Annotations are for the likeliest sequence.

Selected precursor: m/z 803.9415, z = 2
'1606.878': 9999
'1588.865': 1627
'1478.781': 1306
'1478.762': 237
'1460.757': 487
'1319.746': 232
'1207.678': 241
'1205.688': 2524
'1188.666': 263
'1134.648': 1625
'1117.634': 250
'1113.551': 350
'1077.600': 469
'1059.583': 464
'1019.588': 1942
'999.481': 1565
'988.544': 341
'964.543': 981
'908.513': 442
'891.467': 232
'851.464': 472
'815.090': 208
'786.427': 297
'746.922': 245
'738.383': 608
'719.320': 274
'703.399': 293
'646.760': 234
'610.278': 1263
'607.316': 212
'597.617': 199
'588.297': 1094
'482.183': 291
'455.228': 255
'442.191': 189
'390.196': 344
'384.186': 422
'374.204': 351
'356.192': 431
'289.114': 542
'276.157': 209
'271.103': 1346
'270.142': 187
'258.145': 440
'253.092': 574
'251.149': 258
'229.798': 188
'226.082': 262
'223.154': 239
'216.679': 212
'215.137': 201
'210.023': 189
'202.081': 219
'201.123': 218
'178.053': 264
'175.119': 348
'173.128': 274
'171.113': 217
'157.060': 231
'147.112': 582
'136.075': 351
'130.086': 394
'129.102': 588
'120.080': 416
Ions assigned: none
Putative IDs: unknown

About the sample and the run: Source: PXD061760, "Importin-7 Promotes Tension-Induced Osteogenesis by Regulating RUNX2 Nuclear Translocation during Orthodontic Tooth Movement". Taxon: Rattus norvegicus. Recorded for this sample: material: bone marrow mesenchymal stem cells (lysate); pull-down: anti-IPO7 antibody; extract: immunoprecipitate. The digestion used trypsin. The peptides were measured on Q Exactive. Note that fragments of known charge are reported as if singly charged.